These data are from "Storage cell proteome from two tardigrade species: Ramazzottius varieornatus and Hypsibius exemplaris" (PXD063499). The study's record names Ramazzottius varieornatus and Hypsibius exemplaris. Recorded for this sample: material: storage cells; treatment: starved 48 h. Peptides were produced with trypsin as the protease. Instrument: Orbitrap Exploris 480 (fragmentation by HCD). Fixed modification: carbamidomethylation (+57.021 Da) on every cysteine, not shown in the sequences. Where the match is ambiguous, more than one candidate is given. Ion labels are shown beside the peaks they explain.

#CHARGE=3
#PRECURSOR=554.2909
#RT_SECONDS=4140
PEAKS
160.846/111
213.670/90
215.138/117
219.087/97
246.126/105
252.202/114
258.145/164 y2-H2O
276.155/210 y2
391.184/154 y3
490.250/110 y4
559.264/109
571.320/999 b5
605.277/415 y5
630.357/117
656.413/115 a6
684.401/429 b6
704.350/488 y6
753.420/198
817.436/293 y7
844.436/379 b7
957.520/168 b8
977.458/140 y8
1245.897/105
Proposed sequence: RVVSELCLVDVDEK, 99%
Modifications: only the fixed ones | Chemical formula: C70H121N19O25S | Calculated mass: 1659.8502 Da | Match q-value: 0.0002 | Organism: Ramazzottius varieornatus | Observed mass: 1659.851 Da